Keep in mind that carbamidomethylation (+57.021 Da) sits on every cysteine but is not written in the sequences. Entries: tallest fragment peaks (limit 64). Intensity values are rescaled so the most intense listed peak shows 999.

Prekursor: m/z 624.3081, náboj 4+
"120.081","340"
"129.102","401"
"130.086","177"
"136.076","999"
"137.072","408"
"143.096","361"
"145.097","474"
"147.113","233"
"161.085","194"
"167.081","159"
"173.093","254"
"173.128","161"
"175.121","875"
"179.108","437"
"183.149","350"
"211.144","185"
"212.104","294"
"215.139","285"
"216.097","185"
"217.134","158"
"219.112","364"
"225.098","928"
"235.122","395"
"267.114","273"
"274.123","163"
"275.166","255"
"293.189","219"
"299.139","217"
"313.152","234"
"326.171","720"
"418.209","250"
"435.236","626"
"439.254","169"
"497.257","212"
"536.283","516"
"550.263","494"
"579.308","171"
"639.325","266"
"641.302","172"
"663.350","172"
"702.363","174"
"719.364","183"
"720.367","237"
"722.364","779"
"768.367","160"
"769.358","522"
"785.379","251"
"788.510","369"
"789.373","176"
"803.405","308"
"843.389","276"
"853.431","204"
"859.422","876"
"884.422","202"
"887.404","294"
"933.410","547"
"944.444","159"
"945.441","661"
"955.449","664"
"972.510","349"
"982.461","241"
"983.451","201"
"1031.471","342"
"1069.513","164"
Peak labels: 136.076 imm(Y) | 175.121 y1 | 225.098 b2 | 313.152 int. PNT | 326.171 int. PLD | 418.209 y3-NH3 | 435.236 b4 | 439.254 int. PLDL | 536.283 y4 | 550.263 b5 | 663.350 b6 | 702.363 b7-H2O | 720.367 b7 | 722.364 y5 | 785.379 y13-NH3++ | 803.405 b8-H2O | 859.422 y6 | 972.510 y7
Suggested sequence: SHPLDLGTSSPNTSQIHWTPYR, 90%
PTMs: none
Molecular formula: C110H164N32O35
Error: -0.2 ppm
Matched intensity: 41%
From protein: Vinexin (SORBS3, O60504)
Organism: Homo sapiens
Order not fixed by the main ion series: S1-H2, P3-L4, T8-Q15, T19-Y21

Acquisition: Organism of origin: Homo sapiens. Conditions of this sample: strain: primary fibroblasts; material: cell pellet; genotype: wild type; time: 1 day of labeling; growth state: confluent quiescent. Fragmentation = HCD.